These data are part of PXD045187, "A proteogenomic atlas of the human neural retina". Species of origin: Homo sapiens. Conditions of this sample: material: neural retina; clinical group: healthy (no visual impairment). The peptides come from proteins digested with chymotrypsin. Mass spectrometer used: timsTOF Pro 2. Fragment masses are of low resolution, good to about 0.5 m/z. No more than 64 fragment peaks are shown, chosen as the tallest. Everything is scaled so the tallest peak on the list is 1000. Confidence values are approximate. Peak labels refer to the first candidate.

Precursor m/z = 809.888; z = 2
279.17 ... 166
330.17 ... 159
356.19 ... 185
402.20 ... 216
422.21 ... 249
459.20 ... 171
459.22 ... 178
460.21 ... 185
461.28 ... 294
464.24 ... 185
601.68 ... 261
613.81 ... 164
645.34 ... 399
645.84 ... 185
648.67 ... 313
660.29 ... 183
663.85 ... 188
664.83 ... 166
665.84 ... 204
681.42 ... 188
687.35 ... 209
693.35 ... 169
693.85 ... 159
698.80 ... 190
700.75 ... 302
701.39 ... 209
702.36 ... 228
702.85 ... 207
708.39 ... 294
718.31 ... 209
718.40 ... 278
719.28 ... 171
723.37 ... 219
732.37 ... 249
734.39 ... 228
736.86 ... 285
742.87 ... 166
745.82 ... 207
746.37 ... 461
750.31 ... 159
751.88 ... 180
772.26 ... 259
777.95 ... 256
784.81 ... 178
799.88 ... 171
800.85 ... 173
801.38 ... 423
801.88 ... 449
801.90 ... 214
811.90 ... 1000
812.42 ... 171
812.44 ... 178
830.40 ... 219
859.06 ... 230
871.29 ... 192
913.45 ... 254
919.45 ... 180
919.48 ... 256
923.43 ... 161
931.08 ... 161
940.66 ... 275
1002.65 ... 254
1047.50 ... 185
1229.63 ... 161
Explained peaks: 461.28: y4, 718.40: y6, 1047.50: y9, 702.36: y12++, 459.22: b4, 701.39: b6, 772.26: b7, 1229.63: b11, 830.40: y7-NH3, 801.38: precursor-H2O++
Interpretation: SQDQLEAEEKARSQ
Probability correct: 99%
Modifications: none | Theoretical neutral mass: 1617.7594 Da | Explained intensity: 16% | Cleavages seen: 8 of 13 | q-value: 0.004 | Neutral mass: 1617.761 Da